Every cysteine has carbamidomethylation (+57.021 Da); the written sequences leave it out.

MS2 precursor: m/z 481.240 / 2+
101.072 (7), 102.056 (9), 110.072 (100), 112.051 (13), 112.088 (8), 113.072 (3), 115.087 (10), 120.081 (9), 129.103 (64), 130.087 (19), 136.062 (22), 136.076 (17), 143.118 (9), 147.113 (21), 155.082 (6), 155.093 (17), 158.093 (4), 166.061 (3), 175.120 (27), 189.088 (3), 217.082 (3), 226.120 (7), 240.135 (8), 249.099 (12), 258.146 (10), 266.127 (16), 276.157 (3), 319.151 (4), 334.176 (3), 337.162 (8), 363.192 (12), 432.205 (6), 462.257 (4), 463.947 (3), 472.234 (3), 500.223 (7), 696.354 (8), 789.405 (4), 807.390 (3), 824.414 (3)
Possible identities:
* HQAYVSEK [0.99]
Mods: none; Monoisotopic mass: 960.4665 Da; Explained intensity: 68%; Bonds covered: 7 of 7; Protein: Fructose-bisphosphate aldolase (fba, P53444); Location: 247-254; Organism: Neurospora crassa
Explained peaks: imm Q = 101.072 | imm E = 102.056 | imm H = 110.072 | y1-H2O = 129.103 | y1-NH3 = 130.087 | imm Y = 136.076 | y1 = 147.113 | internal-SE-CO = 189.088 | internal-SE = 217.082 | b2-NH3 = 249.099 | y2-H2O = 258.146 | b2 = 266.127 | y2 = 276.157 | b3-H2O = 319.151 | internal-AYV = 334.176 | b3 = 337.162 | y3 = 363.192 | y4 = 462.257 | precursor-H2O++ = 472.234 | b4 = 500.223 | y6 = 696.354 | y7-NH3 = 807.390 | y7 = 824.414

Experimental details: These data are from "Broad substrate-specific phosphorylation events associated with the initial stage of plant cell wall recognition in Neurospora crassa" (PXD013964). The biological source of the sample is Neurospora crassa. Recorded for this sample: strain: FGSC 2489; genotype: wild type; medium: Vogel's salts, pre-grown on 2% sucrose; treatment: D-xylose; dose: 2 mM; time: 2 minute. The digesting enzyme was trypsin. What were the spectra measured on? Q Exactive.